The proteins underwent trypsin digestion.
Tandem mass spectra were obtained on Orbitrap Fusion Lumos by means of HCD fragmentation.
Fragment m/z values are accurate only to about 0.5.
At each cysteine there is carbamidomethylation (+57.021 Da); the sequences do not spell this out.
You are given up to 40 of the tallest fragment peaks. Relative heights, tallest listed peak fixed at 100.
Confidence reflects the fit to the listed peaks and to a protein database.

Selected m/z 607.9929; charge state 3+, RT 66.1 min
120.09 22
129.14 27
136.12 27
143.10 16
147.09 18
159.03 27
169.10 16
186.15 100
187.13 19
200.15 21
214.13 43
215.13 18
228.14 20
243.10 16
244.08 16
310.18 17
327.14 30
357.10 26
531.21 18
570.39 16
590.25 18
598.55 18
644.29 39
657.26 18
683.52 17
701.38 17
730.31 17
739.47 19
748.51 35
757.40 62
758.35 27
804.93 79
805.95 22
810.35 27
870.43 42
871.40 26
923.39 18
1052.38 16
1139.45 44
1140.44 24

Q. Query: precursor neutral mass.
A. The m/z less the proton mass (1.00728), all multiplied by 3, is 1820.957 Da.

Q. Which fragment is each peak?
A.
147.09,y1 +K
310.18,y2 +Y
810.35,y7
923.39,y8 +I
1052.38,y9 +E
1139.45,y10 +S
748.51,y13++ +ENI
804.93,y14++ +L
214.13,b2 +NV
327.14,b3 +L
657.26,b12++
757.40,b14++ +TV
129.14,y1-H2O
739.47,y13-H2O++
186.15,a2
570.39,y10++ or b5
683.52,b6 or y12++
136.12,immonium Y
1140.44,y10 13C

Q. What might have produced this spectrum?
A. NVLENISEIGDKTVYK (99%)

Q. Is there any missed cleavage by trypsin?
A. Yes, 1; the enzyme did not cut after K12.

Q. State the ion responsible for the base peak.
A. Ion a2 is the peak at m/z 186.15: the first 2 residues (NV), charge 1+, minus CO.

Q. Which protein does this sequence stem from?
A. Uncharacterized protein (A0A913Y885), residues 246 to 261.